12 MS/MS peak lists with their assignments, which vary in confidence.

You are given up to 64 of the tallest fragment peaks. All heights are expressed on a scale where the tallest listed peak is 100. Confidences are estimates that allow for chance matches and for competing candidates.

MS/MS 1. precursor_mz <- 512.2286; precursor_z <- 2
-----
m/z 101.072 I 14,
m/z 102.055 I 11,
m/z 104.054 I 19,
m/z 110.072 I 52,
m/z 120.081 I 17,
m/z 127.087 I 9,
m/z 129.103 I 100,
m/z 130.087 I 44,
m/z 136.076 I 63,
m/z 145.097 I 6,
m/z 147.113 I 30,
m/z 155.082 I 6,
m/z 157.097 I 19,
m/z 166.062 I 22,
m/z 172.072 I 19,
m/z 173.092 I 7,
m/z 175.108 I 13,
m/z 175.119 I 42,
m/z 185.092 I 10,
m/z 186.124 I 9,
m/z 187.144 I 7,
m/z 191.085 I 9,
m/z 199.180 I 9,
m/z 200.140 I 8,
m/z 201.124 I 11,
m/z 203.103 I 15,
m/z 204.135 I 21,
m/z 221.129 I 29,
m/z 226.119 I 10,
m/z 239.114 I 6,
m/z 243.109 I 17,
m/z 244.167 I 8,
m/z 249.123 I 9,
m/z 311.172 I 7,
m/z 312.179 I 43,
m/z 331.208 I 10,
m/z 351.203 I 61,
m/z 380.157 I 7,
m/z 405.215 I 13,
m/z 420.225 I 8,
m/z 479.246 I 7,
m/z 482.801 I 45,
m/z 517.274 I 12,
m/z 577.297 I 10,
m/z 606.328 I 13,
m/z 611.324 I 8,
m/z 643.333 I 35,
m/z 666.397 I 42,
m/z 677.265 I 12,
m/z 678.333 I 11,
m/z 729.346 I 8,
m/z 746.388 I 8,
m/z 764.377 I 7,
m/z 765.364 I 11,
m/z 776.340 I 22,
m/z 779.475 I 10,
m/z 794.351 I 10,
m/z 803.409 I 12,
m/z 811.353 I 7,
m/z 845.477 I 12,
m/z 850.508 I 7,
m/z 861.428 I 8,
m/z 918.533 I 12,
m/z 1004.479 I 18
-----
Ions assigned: none
Leading candidate: unknown

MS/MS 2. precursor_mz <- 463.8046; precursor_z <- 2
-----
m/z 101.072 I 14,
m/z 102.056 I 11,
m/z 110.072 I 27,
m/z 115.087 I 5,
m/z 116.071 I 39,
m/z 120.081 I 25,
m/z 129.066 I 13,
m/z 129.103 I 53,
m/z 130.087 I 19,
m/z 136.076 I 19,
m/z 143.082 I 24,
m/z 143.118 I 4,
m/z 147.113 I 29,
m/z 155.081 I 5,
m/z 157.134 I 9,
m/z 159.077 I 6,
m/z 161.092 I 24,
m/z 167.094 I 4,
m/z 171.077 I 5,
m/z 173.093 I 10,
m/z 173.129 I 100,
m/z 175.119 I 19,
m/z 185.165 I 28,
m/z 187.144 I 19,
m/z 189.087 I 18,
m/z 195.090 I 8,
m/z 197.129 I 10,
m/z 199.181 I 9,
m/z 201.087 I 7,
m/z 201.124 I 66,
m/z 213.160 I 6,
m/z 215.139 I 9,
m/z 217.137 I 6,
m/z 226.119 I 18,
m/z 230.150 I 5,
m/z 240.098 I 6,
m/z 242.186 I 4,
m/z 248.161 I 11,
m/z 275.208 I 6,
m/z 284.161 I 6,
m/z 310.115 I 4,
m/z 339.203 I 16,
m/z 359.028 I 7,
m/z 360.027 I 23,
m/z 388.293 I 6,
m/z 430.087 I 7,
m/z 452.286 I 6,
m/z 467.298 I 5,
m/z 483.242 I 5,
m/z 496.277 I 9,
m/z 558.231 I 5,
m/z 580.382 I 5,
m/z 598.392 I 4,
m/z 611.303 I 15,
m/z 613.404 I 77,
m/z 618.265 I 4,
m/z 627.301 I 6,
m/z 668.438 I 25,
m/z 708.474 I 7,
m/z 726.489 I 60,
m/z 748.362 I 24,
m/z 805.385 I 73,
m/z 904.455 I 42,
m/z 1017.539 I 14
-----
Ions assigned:
mz,ion
173.129,a2
613.404,y5
201.124,b2
726.489,y6
129.103,y1-H2O
147.113,y1
130.087,y1-NH3
339.203,int(LPQ)
101.072,immonium Q
452.286,int(LPQL)
275.208,y2
388.293,y3
467.298,int(PQLK)
Leading candidate: TVLPQLKK (probable)
Theoretical neutral mass: 925.5961 Da
Precursor error: -1.5 ppm
Order taken from the database: T1-V2, P4-Q5

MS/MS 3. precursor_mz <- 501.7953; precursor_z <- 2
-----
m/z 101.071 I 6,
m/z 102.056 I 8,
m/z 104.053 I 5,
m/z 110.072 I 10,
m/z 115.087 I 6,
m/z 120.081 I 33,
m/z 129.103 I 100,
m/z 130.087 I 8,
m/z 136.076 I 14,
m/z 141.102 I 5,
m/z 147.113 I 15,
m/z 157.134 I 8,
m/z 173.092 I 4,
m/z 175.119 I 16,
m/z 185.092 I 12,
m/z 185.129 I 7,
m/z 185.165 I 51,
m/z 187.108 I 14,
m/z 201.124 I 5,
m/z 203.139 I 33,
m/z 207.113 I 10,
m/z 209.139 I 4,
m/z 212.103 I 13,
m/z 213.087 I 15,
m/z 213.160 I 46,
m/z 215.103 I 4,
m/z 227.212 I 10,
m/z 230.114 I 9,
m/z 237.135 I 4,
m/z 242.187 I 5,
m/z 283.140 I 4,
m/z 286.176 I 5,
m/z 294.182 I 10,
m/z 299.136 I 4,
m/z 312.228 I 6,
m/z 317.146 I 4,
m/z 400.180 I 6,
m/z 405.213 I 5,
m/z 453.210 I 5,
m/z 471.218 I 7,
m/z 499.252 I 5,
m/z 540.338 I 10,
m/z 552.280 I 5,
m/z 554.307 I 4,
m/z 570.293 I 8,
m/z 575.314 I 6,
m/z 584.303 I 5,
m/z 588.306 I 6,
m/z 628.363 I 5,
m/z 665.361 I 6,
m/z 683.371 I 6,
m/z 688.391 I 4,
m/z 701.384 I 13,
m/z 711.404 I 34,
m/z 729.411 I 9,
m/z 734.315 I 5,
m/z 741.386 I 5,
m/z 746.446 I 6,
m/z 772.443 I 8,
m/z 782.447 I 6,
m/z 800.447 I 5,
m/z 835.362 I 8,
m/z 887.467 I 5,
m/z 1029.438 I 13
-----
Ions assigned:
mz,ion
185.165,a2
213.160,b2
711.404,b7-H2O
203.139,y2
729.411,b7
185.129,y2-H2O
782.447,b8-H2O
101.071,immonium Q
312.228,b3
628.363,b6
286.176,int(VVS)
800.447,b8
299.136,int(STQ-H2O)
317.146,int(STQ)
Leading candidate: LVVSTQTALA (favoured)

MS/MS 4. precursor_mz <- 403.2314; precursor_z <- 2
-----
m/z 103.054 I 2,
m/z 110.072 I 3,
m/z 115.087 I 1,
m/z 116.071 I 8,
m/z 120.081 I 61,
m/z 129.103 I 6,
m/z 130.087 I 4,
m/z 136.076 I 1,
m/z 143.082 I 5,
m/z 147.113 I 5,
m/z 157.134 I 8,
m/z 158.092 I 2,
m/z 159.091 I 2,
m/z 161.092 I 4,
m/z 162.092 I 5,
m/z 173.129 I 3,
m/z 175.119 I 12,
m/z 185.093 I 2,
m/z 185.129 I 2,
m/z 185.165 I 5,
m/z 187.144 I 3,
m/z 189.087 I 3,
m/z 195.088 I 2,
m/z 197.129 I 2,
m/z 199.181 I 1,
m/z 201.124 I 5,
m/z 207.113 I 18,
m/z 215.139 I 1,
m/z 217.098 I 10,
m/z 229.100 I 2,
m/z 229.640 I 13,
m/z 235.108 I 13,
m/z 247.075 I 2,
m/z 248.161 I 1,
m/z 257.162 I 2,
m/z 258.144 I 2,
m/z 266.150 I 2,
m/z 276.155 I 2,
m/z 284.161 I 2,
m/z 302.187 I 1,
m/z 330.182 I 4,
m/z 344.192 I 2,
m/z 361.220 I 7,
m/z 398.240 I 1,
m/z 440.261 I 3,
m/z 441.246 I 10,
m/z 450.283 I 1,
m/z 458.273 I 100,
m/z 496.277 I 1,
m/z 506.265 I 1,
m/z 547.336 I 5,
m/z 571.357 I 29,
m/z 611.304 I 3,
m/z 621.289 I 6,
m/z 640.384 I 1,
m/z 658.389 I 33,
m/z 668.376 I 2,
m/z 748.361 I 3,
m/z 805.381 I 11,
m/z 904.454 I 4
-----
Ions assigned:
mz,ion
458.273,y4
120.081,immonium F
658.389,y6
571.357,y5
207.113,a2
235.108,b2
229.640,y4²⁺
175.119,y1
441.246,y4-NH3
217.098,b2-H2O
361.220,y3
201.124,int(SL)
330.182,b3-H2O
173.129,int(SL-CO)
440.261,y4-H2O
284.161,int(PSV)
266.150,int(PSV-H2O)
185.093,int(PS)
257.162,y2-NH3
158.092,y1-NH3
344.192,y3-NH3
640.384,y6-H2O
Leading candidate: FSLPSVR (probable)
Theoretical neutral mass: 804.4494 Da
Precursor error: -1.4 ppm
Protein match: Mu-adaptin 1, putative (Tb07.13M20.120, Q57YC8)
Order taken from the database: S5-V6

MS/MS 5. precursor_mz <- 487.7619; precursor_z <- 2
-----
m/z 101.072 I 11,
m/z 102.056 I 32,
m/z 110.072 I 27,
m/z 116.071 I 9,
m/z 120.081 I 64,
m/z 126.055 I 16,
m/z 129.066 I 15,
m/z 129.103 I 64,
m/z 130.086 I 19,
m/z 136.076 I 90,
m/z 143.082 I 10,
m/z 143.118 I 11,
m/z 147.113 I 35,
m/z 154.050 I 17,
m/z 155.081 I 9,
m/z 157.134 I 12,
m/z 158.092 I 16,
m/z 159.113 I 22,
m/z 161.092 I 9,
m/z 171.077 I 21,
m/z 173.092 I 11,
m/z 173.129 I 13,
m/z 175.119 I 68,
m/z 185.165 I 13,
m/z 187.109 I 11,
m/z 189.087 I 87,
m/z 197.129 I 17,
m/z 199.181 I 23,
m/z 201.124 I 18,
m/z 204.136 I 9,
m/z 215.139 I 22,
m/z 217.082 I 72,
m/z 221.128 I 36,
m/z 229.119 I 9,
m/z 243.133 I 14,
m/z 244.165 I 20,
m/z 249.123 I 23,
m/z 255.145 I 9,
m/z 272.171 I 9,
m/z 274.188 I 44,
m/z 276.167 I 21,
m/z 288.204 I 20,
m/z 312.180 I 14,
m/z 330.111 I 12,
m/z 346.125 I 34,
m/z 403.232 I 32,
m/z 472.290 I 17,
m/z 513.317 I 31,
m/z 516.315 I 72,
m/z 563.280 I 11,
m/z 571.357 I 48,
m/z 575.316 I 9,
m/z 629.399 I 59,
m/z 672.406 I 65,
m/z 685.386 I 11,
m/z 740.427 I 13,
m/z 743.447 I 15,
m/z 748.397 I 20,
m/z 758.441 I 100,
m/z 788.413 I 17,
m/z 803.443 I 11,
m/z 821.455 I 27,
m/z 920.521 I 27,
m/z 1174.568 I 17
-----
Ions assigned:
mz,ion
758.441,y6
189.087,a2
516.315,y4
217.082,b2
175.119,y1
629.399,y5
274.188,y2
346.125,b3
403.232,y3
102.056,immonium E
158.092,y1-NH3
740.427,y6-H2O
Leading candidate: SEEIIEVR (secure)
Theoretical neutral mass: 973.5080 Da
Precursor error: +1.3 ppm
Protein match: Nuclear segregation protein (Tb10.61.2670, Q388I7)
Order taken from the database: S1-E2

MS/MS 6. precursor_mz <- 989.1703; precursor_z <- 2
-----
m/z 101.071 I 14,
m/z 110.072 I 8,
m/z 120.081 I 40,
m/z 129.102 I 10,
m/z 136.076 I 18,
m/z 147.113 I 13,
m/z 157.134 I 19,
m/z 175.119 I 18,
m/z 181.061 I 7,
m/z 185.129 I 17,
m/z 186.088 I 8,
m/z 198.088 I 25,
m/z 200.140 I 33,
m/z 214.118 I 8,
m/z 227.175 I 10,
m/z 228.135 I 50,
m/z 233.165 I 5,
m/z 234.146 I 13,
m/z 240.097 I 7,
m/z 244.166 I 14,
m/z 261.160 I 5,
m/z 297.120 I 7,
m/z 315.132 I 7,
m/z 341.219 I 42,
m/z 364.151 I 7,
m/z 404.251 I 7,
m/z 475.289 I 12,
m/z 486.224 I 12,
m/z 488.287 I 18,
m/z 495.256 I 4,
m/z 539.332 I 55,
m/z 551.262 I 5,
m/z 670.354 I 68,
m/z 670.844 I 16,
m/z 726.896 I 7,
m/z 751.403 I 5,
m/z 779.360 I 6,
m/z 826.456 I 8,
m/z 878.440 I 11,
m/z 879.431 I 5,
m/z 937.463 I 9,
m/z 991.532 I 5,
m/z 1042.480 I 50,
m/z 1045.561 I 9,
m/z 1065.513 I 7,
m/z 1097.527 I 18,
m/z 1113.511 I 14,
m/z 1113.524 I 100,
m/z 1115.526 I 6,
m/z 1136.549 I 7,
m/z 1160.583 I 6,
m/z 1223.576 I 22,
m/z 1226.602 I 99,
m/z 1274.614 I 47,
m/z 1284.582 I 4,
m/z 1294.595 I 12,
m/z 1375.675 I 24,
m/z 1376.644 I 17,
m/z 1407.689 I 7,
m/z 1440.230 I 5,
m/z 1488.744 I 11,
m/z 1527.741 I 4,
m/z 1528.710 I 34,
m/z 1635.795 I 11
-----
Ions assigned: none
Leading candidate: no reliable match

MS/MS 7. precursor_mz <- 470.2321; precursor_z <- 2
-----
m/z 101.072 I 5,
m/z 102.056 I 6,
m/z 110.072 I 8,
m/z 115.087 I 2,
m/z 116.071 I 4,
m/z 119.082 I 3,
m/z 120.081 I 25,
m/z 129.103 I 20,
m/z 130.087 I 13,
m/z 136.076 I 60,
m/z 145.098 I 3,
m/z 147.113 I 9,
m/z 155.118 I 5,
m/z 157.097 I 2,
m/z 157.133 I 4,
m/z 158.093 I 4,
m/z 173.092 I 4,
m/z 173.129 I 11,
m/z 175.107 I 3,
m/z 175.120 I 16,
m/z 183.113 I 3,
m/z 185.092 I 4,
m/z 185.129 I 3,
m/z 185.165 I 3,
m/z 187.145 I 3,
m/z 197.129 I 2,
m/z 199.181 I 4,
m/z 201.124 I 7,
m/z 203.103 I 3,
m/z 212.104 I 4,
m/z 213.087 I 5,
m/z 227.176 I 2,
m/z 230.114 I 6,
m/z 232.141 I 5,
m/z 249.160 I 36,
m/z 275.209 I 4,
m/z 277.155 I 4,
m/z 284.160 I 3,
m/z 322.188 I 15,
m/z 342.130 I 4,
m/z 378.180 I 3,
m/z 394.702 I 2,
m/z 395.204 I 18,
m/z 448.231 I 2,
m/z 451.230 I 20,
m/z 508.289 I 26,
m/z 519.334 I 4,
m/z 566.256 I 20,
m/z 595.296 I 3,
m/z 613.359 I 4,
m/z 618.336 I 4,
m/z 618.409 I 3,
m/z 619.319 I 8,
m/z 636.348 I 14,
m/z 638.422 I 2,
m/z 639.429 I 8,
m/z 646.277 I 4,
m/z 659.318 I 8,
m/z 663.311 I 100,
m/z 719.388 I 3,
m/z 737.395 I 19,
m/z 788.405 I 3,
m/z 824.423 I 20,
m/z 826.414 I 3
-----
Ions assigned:
mz,ion
663.311,y5
136.076,immonium Y
249.160,a2
120.081,immonium F
451.230,y3
566.256,y4
175.120,y1
322.188,y2
102.056,immonium E
213.087,int(PD)
185.092,int(PD-CO)
646.277,y5-NH3
158.093,y1-NH3
277.155,b2
342.130,int(PDE)
Leading candidate: LYPDEFR (favoured)

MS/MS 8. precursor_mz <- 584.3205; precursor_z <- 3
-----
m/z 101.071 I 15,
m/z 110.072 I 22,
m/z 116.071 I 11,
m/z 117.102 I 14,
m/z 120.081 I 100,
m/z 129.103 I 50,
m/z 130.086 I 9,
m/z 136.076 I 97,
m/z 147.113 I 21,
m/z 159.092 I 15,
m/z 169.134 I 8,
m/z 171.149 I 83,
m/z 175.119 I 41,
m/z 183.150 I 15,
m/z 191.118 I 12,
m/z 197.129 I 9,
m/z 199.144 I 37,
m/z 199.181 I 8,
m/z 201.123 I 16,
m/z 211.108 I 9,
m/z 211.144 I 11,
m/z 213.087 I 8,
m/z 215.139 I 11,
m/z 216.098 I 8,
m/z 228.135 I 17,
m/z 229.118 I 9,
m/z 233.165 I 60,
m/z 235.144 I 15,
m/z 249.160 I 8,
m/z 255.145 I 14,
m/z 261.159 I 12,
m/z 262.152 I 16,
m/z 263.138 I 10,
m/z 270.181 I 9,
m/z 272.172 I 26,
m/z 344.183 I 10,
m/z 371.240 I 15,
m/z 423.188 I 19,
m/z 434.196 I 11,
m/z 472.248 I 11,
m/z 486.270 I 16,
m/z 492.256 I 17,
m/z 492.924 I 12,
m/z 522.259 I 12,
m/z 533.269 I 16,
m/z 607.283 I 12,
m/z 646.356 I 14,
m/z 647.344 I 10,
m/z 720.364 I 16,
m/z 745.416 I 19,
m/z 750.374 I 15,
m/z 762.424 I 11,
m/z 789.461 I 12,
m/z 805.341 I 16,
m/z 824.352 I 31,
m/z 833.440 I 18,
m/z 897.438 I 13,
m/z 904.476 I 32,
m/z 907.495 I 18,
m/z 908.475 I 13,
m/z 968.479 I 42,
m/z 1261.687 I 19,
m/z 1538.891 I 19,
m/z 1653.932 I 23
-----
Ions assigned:
mz,ion
120.081,immonium F
136.076,immonium Y
129.103,y1-H2O
147.113,y1
1261.687,y11
228.135,b2
159.092,immonium W
101.071,immonium Q
789.461,y6
472.248,b4-H2O
762.424,y13²⁺
211.108,b2-NH3
130.086,y1-NH3
Leading candidate: VQYVAEGSKPVWLFK (uncertain)

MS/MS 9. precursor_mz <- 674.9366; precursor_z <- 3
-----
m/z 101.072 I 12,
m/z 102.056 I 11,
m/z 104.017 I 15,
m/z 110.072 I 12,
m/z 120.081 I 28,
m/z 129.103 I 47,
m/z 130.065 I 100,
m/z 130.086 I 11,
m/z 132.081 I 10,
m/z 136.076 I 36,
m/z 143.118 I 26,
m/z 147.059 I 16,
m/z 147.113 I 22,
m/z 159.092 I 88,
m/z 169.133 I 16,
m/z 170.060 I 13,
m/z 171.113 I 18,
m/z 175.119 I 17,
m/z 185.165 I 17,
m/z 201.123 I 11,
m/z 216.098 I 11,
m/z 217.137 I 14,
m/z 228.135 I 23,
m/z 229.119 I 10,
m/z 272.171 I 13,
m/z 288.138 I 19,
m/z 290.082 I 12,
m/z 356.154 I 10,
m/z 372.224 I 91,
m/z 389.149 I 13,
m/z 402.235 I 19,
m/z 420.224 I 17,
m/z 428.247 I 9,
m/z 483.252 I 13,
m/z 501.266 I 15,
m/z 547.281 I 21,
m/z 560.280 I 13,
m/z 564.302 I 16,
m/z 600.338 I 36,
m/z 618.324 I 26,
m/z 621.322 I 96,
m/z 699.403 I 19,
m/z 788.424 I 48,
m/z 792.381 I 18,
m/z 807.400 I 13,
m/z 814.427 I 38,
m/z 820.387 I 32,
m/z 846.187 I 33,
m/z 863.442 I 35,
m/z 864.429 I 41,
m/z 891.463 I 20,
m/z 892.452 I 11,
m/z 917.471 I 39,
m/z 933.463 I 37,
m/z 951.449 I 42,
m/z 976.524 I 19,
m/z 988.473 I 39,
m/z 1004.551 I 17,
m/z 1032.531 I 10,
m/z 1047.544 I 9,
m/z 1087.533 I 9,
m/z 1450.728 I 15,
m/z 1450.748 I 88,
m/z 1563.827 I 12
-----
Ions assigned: none
Leading candidate: no confident match

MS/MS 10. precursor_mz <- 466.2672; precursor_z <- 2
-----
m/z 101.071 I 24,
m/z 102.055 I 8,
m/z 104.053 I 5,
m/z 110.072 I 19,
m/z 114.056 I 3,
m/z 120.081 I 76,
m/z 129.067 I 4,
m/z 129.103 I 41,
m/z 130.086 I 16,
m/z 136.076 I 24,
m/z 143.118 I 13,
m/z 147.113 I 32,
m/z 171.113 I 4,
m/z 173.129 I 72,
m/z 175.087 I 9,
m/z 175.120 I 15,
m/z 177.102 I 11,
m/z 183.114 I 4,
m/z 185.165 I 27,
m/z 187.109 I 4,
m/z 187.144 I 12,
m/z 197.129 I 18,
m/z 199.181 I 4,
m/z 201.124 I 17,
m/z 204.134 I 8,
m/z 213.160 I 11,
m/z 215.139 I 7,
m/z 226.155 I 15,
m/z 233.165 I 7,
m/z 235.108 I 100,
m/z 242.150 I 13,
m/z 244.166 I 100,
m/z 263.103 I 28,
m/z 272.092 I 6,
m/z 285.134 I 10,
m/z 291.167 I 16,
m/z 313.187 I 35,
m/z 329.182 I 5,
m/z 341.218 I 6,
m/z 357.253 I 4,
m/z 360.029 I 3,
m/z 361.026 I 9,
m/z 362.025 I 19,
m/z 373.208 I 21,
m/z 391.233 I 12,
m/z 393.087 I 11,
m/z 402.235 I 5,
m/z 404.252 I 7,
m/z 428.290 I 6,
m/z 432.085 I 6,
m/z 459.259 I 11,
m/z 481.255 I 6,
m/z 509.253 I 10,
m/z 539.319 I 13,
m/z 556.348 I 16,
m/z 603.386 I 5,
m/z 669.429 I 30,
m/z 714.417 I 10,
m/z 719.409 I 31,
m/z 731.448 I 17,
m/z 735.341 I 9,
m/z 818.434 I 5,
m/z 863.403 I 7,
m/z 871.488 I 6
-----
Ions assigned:
mz,ion
244.166,y2
235.108,a2
120.081,immonium F
129.103,y1-H2O
313.187,int(IQA)
147.113,y1
669.429,y6
263.103,b2
101.071,immonium Q
556.348,y5
130.086,y1-NH3
226.155,y2-H2O
539.319,y5-NH3
428.290,y4
357.253,y3
Leading candidate: DFIQALPK (probable)
Theoretical neutral mass: 930.5175 Da
Precursor error: +2.6 ppm
Protein match: Cleavage and polyadenylation specificity factor subunit, putative (Tb04.2L9.510, Q581U7)
Order taken from the database: D1-F2

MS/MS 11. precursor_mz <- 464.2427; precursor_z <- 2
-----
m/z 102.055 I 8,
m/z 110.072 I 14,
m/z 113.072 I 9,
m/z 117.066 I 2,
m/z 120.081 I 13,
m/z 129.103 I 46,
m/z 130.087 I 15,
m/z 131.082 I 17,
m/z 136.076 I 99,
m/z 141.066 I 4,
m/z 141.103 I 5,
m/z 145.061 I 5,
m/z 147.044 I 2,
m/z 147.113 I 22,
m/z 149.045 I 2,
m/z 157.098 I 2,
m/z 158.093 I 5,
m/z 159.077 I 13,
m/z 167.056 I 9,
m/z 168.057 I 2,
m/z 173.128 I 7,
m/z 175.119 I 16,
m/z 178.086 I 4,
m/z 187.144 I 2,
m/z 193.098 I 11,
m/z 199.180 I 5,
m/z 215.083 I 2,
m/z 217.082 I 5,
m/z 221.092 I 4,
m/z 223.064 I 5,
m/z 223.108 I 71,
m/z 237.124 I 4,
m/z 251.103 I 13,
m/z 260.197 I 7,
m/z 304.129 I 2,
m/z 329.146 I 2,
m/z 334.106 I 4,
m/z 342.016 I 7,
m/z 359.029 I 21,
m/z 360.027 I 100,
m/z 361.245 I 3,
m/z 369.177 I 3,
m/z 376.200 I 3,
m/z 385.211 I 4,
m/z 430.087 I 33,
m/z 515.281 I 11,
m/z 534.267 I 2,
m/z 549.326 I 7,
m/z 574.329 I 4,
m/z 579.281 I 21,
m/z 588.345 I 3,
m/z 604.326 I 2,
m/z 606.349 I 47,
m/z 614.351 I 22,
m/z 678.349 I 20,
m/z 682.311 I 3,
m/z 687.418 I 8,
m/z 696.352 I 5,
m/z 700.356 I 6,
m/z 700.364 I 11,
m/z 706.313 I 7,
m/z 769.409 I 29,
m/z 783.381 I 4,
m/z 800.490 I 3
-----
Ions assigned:
mz,ion
136.076,immonium Y
606.349,y6
129.103,y1-H2O
769.409,y7
147.113,y1
131.082,a2
130.087,y1-NH3
159.077,b2
549.326,y5
260.197,y2
385.211,y7²⁺
141.066,b2-H2O
376.200,y7-H2O²⁺
361.245,y3
304.129,b3-H2O
Leading candidate: GTYGSTTLK (probable)
Theoretical neutral mass: 926.4709 Da
Precursor error: -0.1 ppm
Protein match: asparagine--tRNA ligase (Tb04.1H19.630, Q584F6)
Order taken from the database: G1-T2, S5-T6

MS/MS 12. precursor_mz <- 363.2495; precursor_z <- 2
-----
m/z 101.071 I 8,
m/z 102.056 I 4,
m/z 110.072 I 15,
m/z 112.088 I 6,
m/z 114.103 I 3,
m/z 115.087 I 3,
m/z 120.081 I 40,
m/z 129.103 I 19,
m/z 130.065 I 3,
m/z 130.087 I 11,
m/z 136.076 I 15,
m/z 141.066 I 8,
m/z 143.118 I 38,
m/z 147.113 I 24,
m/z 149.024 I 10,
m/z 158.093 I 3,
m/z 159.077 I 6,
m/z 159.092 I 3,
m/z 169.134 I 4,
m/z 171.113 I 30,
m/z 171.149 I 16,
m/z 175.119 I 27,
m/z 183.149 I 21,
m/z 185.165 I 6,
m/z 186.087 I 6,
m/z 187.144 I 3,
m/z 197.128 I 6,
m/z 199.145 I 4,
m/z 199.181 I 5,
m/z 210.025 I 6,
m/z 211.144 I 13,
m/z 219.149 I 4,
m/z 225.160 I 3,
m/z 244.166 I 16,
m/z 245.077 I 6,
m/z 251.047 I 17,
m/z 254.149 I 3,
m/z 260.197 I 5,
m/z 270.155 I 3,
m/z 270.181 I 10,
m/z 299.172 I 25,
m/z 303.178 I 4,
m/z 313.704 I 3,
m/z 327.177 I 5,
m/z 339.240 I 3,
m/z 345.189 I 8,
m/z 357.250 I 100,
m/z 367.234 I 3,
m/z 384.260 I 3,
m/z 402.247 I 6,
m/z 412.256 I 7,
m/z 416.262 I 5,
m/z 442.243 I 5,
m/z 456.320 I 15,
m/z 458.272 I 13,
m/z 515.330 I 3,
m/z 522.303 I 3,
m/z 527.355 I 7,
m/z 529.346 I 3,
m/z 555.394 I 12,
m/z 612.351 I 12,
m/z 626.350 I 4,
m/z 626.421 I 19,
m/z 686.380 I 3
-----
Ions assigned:
mz,ion
357.250,y3
143.118,a2
171.113,b2
147.113,y1
129.103,y1-H2O
626.421,y6
456.320,y4
555.394,y5
130.087,y1-NH3
270.181,b3
260.197,y2
367.234,int(AVVP)
339.240,y3-H2O
Leading candidate: VAVVPIK (probable)
Theoretical neutral mass: 724.4847 Da
Precursor error: -0.4 ppm
Protein match: IFT80/172/WDR35 TPR domain-containing protein (Tb10.70.6920, Q38CC3)
Order taken from the database: none

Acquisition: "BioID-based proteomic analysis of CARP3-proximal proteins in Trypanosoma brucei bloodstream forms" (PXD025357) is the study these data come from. This sample is of Trypanosoma brucei origin. Proteins were cut into peptides with trypsin. Instrument = Q Exactive. Fragment m/z values are singly charged equivalents where a charge could be assigned, and as recorded otherwise.